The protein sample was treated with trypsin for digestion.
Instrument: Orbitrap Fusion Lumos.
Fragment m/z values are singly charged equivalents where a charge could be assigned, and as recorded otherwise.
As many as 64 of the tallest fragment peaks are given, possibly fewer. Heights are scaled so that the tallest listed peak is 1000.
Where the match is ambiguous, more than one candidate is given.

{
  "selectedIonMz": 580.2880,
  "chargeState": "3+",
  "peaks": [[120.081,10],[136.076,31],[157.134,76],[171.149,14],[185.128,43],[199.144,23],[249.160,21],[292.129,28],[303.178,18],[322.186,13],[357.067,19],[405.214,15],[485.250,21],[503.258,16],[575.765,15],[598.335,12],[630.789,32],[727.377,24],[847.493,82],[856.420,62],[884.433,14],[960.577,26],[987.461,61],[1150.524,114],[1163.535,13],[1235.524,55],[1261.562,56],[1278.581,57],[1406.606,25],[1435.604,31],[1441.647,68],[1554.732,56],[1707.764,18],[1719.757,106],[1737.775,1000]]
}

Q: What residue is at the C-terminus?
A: It is arginine (R).

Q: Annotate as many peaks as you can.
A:
1150.524  y8
157.134  a2
1441.647  y10
856.420  y6
987.461  y7
1278.581  y9
1261.562  y9-NH3
1554.732  b12
185.128  b2
630.789  y9-H2O^2
136.076  imm(Y)
727.377  y5
485.250  y3
575.765  y8^2
405.214  int. IYQ
322.186  y2
598.335  y4

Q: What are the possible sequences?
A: {"AIIYQYMEEIYHR(+10.01)": "very strong"}

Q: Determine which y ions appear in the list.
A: y2, y3, y4, y5, y6, y7, y8, y9 and y10.

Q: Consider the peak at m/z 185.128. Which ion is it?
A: The ion b2 gives the peak at m/z 185.128; it corresponds to the first 2 residues (AI), charge 1+.